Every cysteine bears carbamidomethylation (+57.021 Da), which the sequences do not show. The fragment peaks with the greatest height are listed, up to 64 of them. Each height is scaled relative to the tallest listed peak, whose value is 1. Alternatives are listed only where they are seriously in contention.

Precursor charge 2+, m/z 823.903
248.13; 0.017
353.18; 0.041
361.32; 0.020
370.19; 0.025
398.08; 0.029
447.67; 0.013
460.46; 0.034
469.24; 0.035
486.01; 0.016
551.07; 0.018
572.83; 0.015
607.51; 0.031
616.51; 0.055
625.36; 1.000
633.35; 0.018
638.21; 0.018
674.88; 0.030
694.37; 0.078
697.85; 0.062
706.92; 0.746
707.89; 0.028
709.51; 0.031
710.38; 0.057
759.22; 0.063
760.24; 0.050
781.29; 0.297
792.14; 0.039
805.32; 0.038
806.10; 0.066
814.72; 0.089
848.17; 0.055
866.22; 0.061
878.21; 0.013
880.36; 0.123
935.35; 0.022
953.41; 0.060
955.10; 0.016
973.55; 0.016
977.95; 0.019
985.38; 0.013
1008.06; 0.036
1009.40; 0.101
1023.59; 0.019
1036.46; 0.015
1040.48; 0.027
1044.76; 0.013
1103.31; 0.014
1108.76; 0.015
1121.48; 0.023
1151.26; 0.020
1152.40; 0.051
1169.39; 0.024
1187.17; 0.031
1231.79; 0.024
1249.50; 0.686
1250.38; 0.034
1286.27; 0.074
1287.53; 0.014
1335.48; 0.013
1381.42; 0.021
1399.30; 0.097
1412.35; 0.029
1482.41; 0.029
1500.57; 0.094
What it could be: {"SFYPE[+14.0157]EVSSM[+15.9949]VLTK": "80%", "SFYPEE[+14.0157]VSSM[+15.9949]VLTK": "10%"}
Organism: Homo sapiens
Assigned peaks (best match):
625.36  y11^2
706.92  y12^2
1249.50  y11
781.29  y7
880.36  y8
1009.40  y9
1399.30  b12
1500.57  b13
814.72  precursor-H2O^2
694.37  y6
1286.27  b11
866.22  b7
953.41  b8
848.17  b7-H2O
1152.40  y10
1250.38  y11+i
398.08  b3
1040.48  b9
370.19  a3
1169.39  b10-H2O
935.35  b8-H2O
1381.42  b12-H2O
361.32  y3
248.13  y2

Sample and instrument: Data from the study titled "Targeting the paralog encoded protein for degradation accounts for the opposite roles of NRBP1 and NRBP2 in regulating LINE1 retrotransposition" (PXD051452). The analysed material came from Homo sapiens. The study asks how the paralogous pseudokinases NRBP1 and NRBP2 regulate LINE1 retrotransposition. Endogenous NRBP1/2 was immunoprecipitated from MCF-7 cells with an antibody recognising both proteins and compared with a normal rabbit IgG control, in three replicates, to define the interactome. Recorded for this sample: strain: MCF-7; material: cells; extract: immunoprecipitate, in-gel trypsin digest. Cleaved with trypsin. Fragment masses are of low resolution, good to about 0.5 m/z.